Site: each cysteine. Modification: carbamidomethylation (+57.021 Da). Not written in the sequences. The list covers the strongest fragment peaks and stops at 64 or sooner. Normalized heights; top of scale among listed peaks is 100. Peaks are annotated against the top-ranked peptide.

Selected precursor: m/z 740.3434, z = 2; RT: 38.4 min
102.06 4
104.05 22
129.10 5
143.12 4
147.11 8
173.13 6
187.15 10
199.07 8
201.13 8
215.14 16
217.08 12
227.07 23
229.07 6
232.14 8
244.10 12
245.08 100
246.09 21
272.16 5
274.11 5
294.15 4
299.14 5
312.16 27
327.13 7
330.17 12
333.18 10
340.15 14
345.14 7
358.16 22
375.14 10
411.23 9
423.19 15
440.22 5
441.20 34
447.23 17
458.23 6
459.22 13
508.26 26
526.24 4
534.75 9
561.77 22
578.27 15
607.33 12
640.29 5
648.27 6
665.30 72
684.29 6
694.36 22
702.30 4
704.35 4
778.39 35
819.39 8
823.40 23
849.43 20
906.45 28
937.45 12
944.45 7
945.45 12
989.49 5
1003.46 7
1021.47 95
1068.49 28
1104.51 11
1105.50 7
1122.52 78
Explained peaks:
b2 245.08
y10 1021.47
y11 1122.52
y6 665.30
y7 778.39
b4-H2O 441.20
y9 906.45
b2-H2O 227.07
immonium M 104.05
y11^2 561.77
b3 358.16
MN internal 246.09
y8 849.43
y4 447.23
IT internal 215.14
y5 578.27
b3-H2O 340.15
b4 459.22
a2 217.08
a3 330.17
N[+0.9840]GA internal 244.10
y11-H2O 1104.51
y3 333.18
IT-CO internal 187.15
IS internal 201.13
y1 147.11
y10-H2O 1003.46
y11-NH3 1105.50
TN[+0.9840]GA internal 345.14
IS-CO internal 173.13
y6-NH3 648.27
b7-H2O 684.29
y1-H2O 129.10
TN[+0.9840]G internal 274.11
AIS internal 272.16
a1 102.06
b7 702.30
Best match: EDITN[+0.9840]GAISMNGEK
ID confidence: 99%
Modified residues: deamidation on N5 | Molecular formula: C59H98N16O26S | Error: +11.0 ppm | Share of listed intensity explained: 73% | Bonds covered: 11 of 13 | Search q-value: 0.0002 | Protein match: Tyrosine--tRNA ligase (tyrS, A0AAW9JQI6) | Residues: 372-385 | Taxon: Carnobacterium maltaromaticum | Precursor neutral mass: 1478.672 Da | Stretches of unproven order: E1-D2, G12-E13

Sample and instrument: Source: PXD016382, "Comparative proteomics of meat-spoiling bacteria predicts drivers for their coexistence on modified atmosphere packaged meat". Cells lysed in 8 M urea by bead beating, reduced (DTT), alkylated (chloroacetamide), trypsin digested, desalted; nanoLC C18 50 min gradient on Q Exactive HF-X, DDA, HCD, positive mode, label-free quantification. Experimental condition: material: bacterial cells; medium: meat simulation medium; time: exponential growth phase. enzyme=trypsin. For these measurements the instrument was Q Exactive HF-X and fragmentation was done by HCD.